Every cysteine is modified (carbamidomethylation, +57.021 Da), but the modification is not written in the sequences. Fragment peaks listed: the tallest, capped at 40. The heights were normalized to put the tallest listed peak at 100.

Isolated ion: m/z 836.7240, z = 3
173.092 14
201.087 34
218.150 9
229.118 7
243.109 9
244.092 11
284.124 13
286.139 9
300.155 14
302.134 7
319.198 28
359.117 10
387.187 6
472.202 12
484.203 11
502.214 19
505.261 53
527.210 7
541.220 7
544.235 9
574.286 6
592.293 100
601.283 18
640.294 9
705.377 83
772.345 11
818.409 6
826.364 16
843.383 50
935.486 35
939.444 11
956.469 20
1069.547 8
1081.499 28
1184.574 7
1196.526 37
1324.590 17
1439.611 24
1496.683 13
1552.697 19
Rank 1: AEVSDVGNAVLDGADCVMLSGETAK (medium, 75%); AEVSDVGNALVDGADCVMLSGETAK (very low, 20%)
These differ by one swap of neighbours.
Neutral mass: 2507.150 Da
Identified fragments (first sequence): 173.09 a2; 201.09 b2; 218.15 y2; 229.12 int(EV); 243.11 int(GNA); 244.09 int(DGA); 284.12 int(VSD-H2O); 286.14 int(LDG); 300.16 b3; 302.13 int(VSD); 319.20 y3; 359.12 int(DGAD); 387.19 b4; 484.20 b5-H2O; 502.21 b5; 505.26 y5; 574.29 y6-H2O; 592.29 y6; 601.28 b6; 640.29 b7-H2O; 705.38 y7; 772.35 b8; 818.41 y8-H2O; 826.36 b9-NH3; 843.38 b9; 935.49 y9

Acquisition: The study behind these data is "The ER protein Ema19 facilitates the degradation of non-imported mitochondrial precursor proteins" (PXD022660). The study's record names Chlamydomonas reinhardtii and Saccharomyces cerevisiae. Yeast grown in full glucose medium, glass-bead lysis, GFP-Trap pull-down, on-bead trypsin digest, C18 stage tips; 30 cm C18 column, 90 min gradient, Q Exactive HF, data-dependent top15 HCD. Recorded for this sample: material: cell lysate; medium: full medium with 2% glucose; extract: GFP-Trap co-immunoprecipitation, on-bead tryptic digest. Proteins were subjected to digestion with trypsin. Instrument of acquisition: Q Exactive HF. Fragment m/z values are singly charged equivalents where a charge could be assigned, and as recorded otherwise.